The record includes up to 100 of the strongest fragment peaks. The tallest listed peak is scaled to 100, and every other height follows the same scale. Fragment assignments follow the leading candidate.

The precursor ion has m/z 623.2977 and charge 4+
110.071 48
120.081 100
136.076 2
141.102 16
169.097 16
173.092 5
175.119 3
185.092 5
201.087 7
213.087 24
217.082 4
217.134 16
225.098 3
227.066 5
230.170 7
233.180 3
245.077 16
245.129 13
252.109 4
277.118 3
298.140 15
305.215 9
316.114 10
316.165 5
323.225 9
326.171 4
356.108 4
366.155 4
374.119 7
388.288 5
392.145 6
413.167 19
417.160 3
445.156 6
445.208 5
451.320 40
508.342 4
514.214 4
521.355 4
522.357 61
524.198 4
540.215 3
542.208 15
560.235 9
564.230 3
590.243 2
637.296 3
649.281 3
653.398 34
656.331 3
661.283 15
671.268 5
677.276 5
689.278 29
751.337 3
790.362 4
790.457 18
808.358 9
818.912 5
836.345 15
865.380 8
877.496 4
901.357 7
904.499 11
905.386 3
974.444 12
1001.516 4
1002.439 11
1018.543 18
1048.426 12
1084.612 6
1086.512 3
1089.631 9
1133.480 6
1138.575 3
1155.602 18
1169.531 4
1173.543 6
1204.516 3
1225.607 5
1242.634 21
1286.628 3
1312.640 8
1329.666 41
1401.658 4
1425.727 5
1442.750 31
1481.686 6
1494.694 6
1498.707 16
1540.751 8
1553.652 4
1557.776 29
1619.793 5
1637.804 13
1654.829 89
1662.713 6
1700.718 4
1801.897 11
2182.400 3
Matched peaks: 110.071: immonium H | 120.081: immonium F | 141.102: internal-PA-CO | 169.097: internal-PA | 173.092: internal-AE-CO | 185.092: internal-PD-CO | 201.087: internal-AE | 213.087: internal-PD | 217.082: internal-ED-CO | 217.134: a2 | 225.098: internal-SH | 227.066: internal-ED-H2O | 245.077: internal-ED | 245.129: b2 | 252.109: internal-HN | 277.118: internal-EF | 298.140: internal-PAE | 305.215: tag ion | 316.114: internal-AED | 316.165: b3 | 326.171: internal-PDL | 356.108: internal-EDE-H2O | 366.155: internal-HNN | 374.119: internal-EDE | 392.145: internal-DEF | 413.167: internal-PAED | 445.156: internal-AEDE | 445.208: b4 | 451.320: y1 | 522.357: y2 | 542.208: internal-PAEDE | 560.235: b5 | 637.296: internal-PDLSSH | 653.398: y3 | 656.331: y9-H2O²⁺ | 661.283: a6 | 671.268: b6-H2O | 689.278: b6 | 790.457: y4 | 818.912: y12-H2O²⁺ | 836.345: b7 | 904.499: y5 | 1001.516: y6-NH3 | 1018.543: y6 | 1048.426: b9 | 1138.575: y7-NH3 | 1155.602: y7 | 1225.607: y8-NH3 | 1242.634: y8 | 1312.640: y9-NH3 | 1329.666: y9 | 1425.727: y10-NH3 | 1442.750: y10 | 1540.751: y11-NH3 | 1557.776: y11 | 1637.804: y12-NH3 | 1654.829: y12 | 1700.718: b15 | 1801.897: y13
Possible sequences:
* FPAEDEFPDLSSHNNHMAK(+304.21) (prob. 0.99)
Cleavages seen: 17 of 18 | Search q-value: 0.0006 | Protein: Creatine kinase B-type (Ckb, P07335) | Protein positions: 14-32 | Organism: Rattus norvegicus | Neutral mass: 2489.162 Da

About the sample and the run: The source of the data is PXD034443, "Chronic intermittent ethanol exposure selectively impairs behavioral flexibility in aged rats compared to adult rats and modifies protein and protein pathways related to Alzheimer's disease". Taxon: Rattus norvegicus. Protease used: trypsin. Tandem mass spectra were obtained on Q Exactive HF.